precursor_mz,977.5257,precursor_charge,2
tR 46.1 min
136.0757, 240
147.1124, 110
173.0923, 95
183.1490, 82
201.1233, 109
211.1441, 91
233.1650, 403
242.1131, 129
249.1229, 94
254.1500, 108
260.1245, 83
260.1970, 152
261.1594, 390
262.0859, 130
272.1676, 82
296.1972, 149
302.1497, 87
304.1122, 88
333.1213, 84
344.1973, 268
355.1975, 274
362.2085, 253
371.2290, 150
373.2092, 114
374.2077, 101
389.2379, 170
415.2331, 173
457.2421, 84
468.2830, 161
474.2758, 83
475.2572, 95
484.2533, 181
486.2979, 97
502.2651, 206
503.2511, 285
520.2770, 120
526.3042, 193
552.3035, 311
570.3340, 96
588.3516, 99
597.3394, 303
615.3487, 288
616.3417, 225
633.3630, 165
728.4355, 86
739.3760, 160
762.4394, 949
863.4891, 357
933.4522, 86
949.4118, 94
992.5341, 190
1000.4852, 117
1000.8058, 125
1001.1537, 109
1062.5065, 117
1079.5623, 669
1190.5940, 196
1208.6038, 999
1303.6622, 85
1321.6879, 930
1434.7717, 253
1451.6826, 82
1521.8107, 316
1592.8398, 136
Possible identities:
1. LFTASLIESETPLYELK | 0.99
Molecular formula: C91H144N18O29
Precursor error: +1.1 ppm
Matched intensity: 74%
Cleavages seen: 14 of 16
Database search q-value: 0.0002
Measured neutral mass: 1953.037 Da
Order not fixed by the main ion series: L1-F2, P12-L13
Matched peaks: 147.11 (y1), 260.20 (y2), 389.24 (y3), 552.30 (y4), 762.44 (y6), 863.49 (y7), 992.53 (y8), 1079.56 (y9), 1208.60 (y10), 1321.69 (y11), 1434.77 (y12), 1521.81 (y13), 1592.84 (y14), 261.16 (b2), 362.21 (b3), 520.28 (b5), 633.36 (b6), 371.23 (y3-H2O), 1190.59 (y10-H2O), 344.20 (b3-H2O), 415.23 (b4-H2O), 502.27 (b5-H2O), 615.35 (b6-H2O), 728.44 (b7-H2O), 233.17 (a2), 173.09 (internal TA), 183.15 (internal PL-CO), 201.12 (internal SL), 211.14 (internal PL), 242.11 (internal TAS-H2O), 249.12 (internal FT), 260.12 (internal TAS), 373.21 (internal TASL), 374.21 (internal PLY), 475.26 (internal TPLY), 503.25 (internal PLYE), 136.08 (Imm-Y)

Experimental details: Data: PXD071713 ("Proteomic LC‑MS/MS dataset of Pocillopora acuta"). Organism(s): Pocillopora acuta. Conditions of this sample: material: whole larvae (pool of 10); time: stage 4 settler. The protein sample was treated with trypsin for digestion. Which instrument and fragmentation? Q Exactive HF and HCD.